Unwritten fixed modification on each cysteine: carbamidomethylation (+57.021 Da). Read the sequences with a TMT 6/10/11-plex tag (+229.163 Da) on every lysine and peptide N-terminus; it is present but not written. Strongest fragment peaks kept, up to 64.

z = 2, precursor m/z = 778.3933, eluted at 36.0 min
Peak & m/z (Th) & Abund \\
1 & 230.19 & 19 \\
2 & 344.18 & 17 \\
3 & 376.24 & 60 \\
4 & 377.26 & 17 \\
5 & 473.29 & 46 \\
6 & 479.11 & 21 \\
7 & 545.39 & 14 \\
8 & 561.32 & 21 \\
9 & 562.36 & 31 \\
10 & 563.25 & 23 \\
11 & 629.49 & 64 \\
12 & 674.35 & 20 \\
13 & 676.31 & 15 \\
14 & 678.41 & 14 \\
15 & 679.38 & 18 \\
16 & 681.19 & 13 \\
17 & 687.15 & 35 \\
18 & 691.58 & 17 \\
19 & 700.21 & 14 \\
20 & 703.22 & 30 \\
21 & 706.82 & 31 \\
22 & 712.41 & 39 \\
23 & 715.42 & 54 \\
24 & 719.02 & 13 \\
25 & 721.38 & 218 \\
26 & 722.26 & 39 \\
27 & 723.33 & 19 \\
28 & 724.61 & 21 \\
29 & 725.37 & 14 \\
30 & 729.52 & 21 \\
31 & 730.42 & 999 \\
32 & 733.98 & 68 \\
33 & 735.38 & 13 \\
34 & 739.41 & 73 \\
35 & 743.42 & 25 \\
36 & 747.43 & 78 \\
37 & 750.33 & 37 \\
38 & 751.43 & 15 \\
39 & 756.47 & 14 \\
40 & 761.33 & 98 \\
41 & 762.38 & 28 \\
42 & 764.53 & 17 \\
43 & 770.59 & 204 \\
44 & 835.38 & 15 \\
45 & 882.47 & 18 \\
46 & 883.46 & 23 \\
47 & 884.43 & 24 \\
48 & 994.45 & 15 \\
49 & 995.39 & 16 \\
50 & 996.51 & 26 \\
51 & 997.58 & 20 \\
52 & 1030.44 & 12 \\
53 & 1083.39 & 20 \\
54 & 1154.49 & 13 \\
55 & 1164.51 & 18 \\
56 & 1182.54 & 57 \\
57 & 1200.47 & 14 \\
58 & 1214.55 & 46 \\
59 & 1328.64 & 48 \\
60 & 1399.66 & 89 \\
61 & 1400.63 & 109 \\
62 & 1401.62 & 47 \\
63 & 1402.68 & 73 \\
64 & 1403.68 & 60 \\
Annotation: {"376.24": "y(1) +K", "562.36": "y(3) +SV", "561.32": "b(3) +NGC", "377.26": "y(1) isotope"}
Rank 1: NGCLCCSVK (90%)
Calculated monoisotopic mass: 1554.7722 Da; Mass error: -0.1 ppm; Share of listed intensity explained: 4%; Backbone bonds with an ion: 3 of 8; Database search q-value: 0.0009; Stretches of unproven order: N1-C3, L4-C6, S7-V8

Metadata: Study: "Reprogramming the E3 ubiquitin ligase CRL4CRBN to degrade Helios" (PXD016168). The sample was prepared from Homo sapiens. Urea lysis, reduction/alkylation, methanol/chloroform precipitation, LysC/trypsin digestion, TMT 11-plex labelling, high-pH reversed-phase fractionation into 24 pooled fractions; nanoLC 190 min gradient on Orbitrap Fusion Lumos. Sample conditions: run type: fraction series; strain: Jurkat; material: cells; health: T-cell acute lymphoblastic leukemia cell line; time: 4 hours; tmt channels: vehicle (DMSO) x3, ALV1 1 µM, ALV2 1 µM; fraction: 7. The digestion used trypsin. Spectra were acquired by CID fragmentation; the instrument was Orbitrap Fusion Lumos. Expect fragment mass errors of up to 0.5 m/z.